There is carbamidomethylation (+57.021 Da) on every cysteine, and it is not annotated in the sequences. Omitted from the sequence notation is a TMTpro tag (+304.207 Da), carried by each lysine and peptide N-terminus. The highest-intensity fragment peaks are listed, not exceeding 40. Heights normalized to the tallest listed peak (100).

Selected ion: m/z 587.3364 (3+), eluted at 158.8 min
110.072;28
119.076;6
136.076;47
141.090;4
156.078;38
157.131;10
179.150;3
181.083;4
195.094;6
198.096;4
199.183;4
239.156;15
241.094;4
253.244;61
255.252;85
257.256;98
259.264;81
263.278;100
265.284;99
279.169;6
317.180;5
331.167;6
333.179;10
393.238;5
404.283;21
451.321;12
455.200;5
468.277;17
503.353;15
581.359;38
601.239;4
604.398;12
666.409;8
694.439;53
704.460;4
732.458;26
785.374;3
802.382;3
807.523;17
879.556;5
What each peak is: 110.072 = Imm-H, 136.076 = Imm-Y, 156.078 = y1+, 404.283 = b1+, 455.200 = y4+, 503.353 = b2+, 601.239 = y5-NH3+, 604.398 = b3+, 704.460 = a4+, 732.458 = b4+, 802.382 = y7+
Possible peptides:
1. VVTQLLALYNQGH - 0.99
Modifications: only the fixed ones
Elemental formula: C74[13C]7H131N19[15N]2O22
Calculated monoisotopic mass: 1758.9953 Da
Precursor error: -4.5 ppm
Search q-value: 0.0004
Residues the ladder does not order: A7-Y9, N10-G12

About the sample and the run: Sample from Cricetulus griseus. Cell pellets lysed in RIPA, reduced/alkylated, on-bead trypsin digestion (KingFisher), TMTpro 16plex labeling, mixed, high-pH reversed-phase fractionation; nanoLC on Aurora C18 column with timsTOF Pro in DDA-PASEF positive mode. Sample conditions: run type: fraction series; strain: CHO-K1 GS; material: cells; extract: tryptic peptides, high pH reversed-phase fraction; fraction: fraction 4. The digest was prepared with trypsin. These spectra were measured on timsTOF Pro.